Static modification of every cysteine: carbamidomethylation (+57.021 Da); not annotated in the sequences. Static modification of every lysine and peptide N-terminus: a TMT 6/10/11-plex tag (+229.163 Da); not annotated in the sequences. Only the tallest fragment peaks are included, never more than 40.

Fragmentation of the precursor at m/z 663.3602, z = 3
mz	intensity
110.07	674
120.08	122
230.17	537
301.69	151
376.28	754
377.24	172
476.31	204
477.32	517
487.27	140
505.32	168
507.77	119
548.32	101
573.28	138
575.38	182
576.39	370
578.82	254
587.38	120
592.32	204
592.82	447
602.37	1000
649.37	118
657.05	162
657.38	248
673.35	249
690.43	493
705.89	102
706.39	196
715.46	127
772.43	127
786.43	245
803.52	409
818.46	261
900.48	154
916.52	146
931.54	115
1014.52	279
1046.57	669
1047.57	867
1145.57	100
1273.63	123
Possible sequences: {"EQWLNNMQIPEK": "99%"}
Mods: only the fixed ones
Formula: C83[13C]8H144N20[15N]2O25S
Precursor mass error: -0.8 ppm
Cleavages seen: 10 of 11
Source protein: Spectrin beta chain (SPTBN1, A0ABI7VQT8)
Precursor neutral mass: 1987.059 Da
Residues the ladder does not order: E1-Q2
Peak annotations:
- 602.37: y3
- 376.28: y1
- 230.17: tag ion
- 592.82: y8-18^2
- 1014.52: b6
- 673.35: b3
- 786.43: b4
- 505.32: y2
- 900.48: b5
- 301.69: y3^2
- 487.27: b2
- 715.46: y4
- 1273.63: b8
- 649.37: y9-18^2
- 1145.57: b7
Looks chimeric with: FVVDQLDHLNVTK [z=3] - b2 476.31, y2 477.32, b3 575.38, y3 576.39, y4 690.43, y5 803.52, b5 818.46, b6 931.54, b7 1046.57

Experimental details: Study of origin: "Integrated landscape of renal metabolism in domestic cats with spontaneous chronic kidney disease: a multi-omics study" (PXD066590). Biological source: Felis catus. Recorded for this sample: material: kidney medulla. Proteolytic enzyme: trypsin. Mass spectrometer used: Orbitrap Fusion Lumos.